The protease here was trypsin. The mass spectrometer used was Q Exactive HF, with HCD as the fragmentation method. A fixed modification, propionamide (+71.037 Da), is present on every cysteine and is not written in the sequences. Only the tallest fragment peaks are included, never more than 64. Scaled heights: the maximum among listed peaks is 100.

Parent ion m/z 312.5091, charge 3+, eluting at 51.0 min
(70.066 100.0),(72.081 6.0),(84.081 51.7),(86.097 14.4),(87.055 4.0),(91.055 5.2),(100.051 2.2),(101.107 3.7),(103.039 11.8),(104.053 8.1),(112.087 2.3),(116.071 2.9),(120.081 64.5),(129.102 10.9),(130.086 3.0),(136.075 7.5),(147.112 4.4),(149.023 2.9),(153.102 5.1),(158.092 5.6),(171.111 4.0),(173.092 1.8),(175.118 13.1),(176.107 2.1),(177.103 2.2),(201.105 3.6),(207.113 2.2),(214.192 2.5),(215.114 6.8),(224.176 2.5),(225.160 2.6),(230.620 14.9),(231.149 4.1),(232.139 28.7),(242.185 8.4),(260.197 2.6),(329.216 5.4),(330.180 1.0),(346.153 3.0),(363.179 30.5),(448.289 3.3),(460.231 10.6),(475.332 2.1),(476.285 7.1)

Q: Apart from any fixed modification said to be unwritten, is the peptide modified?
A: No modification to report.

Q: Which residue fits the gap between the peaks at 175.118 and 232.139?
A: With a residue mass of 57.021, glycine (G) matches the gap of 57.021.

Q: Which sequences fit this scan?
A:
#1 KLSFPMGR | 0.99

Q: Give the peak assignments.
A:
ion	m/z
imm. P	70.066
imm. F	120.081
imm. K-NH3	84.081
y3	363.179
y2	232.139
y4++	230.620
imm. L/I	86.097
y1	175.118
y4	460.231
b2	242.185
imm. M	104.053
b4	476.285
y2-NH3	215.114
y1-NH3	158.092
b3	329.216
a1	101.107
a4	448.289
y3-NH3	346.153
b2-NH3	225.160
a2	214.192
b2-H2O	224.176
imm. R-NH3	112.087